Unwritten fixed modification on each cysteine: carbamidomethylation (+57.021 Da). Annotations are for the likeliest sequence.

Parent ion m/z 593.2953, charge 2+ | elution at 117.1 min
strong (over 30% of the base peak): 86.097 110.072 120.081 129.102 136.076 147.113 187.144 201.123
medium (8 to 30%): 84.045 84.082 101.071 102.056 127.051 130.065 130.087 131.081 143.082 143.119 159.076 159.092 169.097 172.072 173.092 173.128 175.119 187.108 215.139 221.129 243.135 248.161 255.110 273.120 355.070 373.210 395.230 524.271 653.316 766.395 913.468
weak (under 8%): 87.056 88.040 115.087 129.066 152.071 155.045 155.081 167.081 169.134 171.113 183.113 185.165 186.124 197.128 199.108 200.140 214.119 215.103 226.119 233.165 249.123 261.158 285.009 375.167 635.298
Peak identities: 86.097 -> immonium L/I, 120.081 -> immonium F, 147.113 -> y1, 129.102 -> y1-18, 130.087 -> y1-17, 84.082 -> immonium K-17, 172.072 -> b2, 766.395 -> y6, 84.045 -> immonium E-18, 102.056 -> immonium E, 248.161 -> y2, 255.110 -> b3-18, 653.316 -> y5, 524.271 -> y4, 395.230 -> y3, 913.468 -> y7, 273.120 -> b3, 87.056 -> immonium N, 155.045 -> b2-17, 635.298 -> y5-18
First choice: GNTFLEEFTK (confidence 0.99)
Modifications: none
Formula: C54H80N12O18
Theoretical neutral mass: 1184.5714 Da
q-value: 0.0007
Neutral mass: 1184.576 Da

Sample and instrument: Species listed for the study: Caenorhabditis elegans and Homo sapiens. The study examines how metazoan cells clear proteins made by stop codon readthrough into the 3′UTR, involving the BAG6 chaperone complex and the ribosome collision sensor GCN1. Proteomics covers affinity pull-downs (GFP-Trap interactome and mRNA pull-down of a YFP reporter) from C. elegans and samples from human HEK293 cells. Peptides were generated by digestion with trypsin. Instrument: Q Exactive HF; fragmentation: HCD.